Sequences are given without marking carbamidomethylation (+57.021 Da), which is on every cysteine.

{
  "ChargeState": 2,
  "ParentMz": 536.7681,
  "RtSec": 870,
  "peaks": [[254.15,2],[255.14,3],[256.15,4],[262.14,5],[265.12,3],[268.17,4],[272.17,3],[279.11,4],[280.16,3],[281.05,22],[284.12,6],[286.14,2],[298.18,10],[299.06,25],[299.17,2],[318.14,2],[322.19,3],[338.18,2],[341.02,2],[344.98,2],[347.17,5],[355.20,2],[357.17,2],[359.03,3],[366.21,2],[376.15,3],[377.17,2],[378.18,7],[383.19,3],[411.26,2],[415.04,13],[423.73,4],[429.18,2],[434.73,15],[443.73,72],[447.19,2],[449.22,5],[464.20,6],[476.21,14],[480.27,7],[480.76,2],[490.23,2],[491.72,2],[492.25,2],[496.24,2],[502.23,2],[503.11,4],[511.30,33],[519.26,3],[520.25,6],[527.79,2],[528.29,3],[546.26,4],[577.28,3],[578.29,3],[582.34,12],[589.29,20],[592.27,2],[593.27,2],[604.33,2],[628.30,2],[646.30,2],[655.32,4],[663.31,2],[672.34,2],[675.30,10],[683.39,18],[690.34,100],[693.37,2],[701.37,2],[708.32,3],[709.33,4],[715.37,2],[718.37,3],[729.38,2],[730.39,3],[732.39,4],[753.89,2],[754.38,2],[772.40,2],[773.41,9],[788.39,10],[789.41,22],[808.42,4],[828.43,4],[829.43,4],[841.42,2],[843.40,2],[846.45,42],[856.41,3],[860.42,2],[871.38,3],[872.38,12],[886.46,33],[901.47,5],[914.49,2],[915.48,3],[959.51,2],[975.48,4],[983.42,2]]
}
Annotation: 280.16 int. PVT-H2O | 284.12 b3 | 298.18 int. PVT | 347.17 y3 | 355.20 a4 | 383.19 b4 | 411.26 int. PVTL | 434.73 y8-H2O++ | 443.73 y8++ | 476.21 y4 | 589.29 y5 | 672.34 y6-H2O | 690.34 y6 | 789.41 y7 | 886.46 y8
Plausible peptides:
#1 GEPVTLEDGR | 0.99
Modified residues: none; Theoretical neutral mass: 1071.5197 Da; Explained intensity: 42%; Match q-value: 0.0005; Species: Myxococcus xanthus; Precursor neutral mass: 1071.522 Da

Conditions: Biological source: Myxococcus xanthus DK 1622. Sample conditions: strain: DK1622 background; material: cells. Proteolytic enzyme: trypsin. Spectra were acquired by HCD fragmentation; the instrument was Orbitrap Exploris 480.